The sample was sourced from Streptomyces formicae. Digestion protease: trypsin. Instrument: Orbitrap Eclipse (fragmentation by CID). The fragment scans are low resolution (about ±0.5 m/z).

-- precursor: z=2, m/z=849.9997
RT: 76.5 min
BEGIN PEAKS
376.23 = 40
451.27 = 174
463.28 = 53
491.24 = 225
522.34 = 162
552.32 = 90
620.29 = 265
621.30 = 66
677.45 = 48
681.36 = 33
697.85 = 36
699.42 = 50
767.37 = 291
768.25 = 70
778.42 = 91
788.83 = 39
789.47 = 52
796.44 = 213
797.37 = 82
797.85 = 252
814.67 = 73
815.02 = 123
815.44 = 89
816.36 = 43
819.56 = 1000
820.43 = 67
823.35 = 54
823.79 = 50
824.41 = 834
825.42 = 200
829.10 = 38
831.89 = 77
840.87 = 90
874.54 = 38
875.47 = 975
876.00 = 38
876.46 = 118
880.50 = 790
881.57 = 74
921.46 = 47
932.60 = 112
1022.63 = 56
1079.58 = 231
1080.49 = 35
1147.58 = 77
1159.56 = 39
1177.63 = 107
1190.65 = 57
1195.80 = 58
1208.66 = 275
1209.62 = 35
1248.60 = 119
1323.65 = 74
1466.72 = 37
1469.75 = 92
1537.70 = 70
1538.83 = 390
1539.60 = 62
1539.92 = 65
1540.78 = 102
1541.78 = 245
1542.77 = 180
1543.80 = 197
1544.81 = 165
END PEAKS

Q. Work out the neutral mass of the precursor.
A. It comes to 1697.985 Da, via (m/z − 1.00728) × 2.

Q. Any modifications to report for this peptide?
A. Yes, it bears a TMTpro tag on the N-terminus and a TMTpro tag on K10.

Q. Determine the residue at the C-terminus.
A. The residue is lysine (K).

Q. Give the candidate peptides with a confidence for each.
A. (tmtpro)-ADEFIPTVAK(tmtpro) 99%

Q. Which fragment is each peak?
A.
451.27	y1
522.34	y2
819.56	y5
932.60	y6
1079.58	y7
1208.66	y8
1323.65	y9
376.23	b1
491.24	b2
620.29	b3
767.37	b4
880.50	b5
1177.63	b8
1248.60	b9
1190.65	y8-18
1159.56	b8-18
463.28	a2
840.87	parent-18^2
768.25	b4 M+1
820.43	y5 M+1
881.57	b5 M+1
1080.49	y7 M+1
1209.62	y8 M+1

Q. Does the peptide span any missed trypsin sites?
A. None.

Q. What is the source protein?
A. Malate dehydrogenase (mdh, A0A291QDZ5), residues 217 to 226.